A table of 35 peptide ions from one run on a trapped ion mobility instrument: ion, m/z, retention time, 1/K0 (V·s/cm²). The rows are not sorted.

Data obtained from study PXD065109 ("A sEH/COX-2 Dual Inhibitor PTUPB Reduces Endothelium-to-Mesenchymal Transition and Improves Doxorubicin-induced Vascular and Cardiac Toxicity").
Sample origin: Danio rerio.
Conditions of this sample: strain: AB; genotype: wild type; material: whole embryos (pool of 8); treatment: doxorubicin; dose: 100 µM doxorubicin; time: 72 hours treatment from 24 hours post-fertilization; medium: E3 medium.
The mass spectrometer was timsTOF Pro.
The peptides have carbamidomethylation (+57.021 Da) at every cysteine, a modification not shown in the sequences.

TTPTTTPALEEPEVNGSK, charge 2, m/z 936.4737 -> 1/K0 1.076, RT 56.2 min
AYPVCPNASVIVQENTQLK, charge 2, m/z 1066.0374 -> 1/K0 1.183, RT 64.8 min
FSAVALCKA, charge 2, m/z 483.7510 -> 1/K0 0.778, RT 66.9 min
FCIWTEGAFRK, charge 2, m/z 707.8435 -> 1/K0 0.962, RT 68.9 min
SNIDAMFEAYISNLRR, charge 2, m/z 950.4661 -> 1/K0 1.203, RT 69.1 min
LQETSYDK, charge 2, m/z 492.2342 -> 1/K0 0.803, RT 19.7 min
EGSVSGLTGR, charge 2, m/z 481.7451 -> 1/K0 0.782, RT 23.3 min
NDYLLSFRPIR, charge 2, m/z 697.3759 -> 1/K0 0.955, RT 68.9 min
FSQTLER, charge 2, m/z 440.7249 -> 1/K0 0.764, RT 23.8 min
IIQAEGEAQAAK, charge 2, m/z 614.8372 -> 1/K0 0.920, RT 56.1 min
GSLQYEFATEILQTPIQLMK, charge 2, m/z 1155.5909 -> 1/K0 1.243, RT 68.1 min
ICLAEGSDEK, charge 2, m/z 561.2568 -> 1/K0 0.839, RT 24.8 min
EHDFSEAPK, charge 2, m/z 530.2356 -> 1/K0 0.835, RT 20.5 min
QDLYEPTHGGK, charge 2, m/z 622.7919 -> 1/K0 0.886, RT 22.3 min
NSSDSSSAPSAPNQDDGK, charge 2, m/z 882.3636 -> 1/K0 1.008, RT 18.7 min
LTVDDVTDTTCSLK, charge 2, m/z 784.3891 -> 1/K0 1.020, RT 58.8 min
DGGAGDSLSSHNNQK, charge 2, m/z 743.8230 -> 1/K0 0.975, RT 17.0 min
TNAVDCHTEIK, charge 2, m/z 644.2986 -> 1/K0 0.903, RT 21.1 min
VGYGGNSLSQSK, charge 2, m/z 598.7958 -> 1/K0 0.849, RT 23.5 min
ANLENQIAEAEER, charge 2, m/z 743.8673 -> 1/K0 0.959, RT 58.3 min
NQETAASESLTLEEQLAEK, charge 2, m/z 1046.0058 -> 1/K0 1.145, RT 63.1 min
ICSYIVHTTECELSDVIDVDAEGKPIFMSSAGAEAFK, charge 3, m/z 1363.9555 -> 1/K0 1.285, RT 69.5 min
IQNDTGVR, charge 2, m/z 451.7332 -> 1/K0 0.762, RT 18.1 min
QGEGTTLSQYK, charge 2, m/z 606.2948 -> 1/K0 0.876, RT 24.3 min
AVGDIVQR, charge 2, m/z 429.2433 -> 1/K0 0.757, RT 25.2 min
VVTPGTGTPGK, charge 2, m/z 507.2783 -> 1/K0 0.816, RT 21.9 min
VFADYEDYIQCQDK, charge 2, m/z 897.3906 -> 1/K0 1.076, RT 63.1 min
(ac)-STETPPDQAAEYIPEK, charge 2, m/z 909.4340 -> 1/K0 1.067, RT 42.0 min
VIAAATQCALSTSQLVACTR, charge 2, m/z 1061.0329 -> 1/K0 1.298, RT 65.1 min
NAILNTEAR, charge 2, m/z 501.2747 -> 1/K0 0.838, RT 25.8 min
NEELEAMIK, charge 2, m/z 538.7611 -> 1/K0 0.838, RT 66.8 min
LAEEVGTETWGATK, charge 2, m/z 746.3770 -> 1/K0 0.952, RT 59.7 min
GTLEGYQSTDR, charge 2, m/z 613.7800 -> 1/K0 0.883, RT 23.4 min
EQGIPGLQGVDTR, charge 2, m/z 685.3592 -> 1/K0 0.933, RT 61.1 min
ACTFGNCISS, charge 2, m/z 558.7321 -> 1/K0 0.816, RT 37.4 min